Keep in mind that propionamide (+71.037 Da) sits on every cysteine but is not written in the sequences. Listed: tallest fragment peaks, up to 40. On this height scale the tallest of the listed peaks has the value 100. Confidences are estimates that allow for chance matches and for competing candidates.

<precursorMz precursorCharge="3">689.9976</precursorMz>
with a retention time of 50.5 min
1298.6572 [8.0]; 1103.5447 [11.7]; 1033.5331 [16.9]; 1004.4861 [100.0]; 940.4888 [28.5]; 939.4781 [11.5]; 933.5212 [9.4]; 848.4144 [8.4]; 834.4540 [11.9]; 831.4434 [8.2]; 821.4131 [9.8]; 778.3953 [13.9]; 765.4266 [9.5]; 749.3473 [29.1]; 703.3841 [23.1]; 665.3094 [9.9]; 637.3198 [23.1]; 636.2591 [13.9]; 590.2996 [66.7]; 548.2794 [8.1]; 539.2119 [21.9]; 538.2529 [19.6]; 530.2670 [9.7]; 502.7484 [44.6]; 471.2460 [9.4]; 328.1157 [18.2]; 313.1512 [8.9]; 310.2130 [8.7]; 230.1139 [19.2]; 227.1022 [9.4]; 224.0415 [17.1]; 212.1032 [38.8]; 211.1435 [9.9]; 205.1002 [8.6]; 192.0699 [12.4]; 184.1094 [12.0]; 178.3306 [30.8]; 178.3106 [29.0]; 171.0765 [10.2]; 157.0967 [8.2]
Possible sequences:
1. TDPNPDDPLVPEIAHM(ox)YK | 60%
2. another sequence or form | 40%
Marked peaks:
- 665.3094: y5
- 778.3953: y6 +I
- 1004.4861: y8 +PE
- 502.7484: y8 2+
- 1103.5447: y9 +V
- 940.4888: y8-CH4SO
- 310.2130: internal PLV
- 328.1157: internal PDD
- 538.2529: internal PDDPL
- 539.2119: internal PNPDD
- 637.3198: internal PDDPLV

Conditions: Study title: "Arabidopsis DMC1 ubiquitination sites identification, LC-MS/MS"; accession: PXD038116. Peptides were produced with trypsin as the protease. The data come from Orbitrap Fusion Lumos.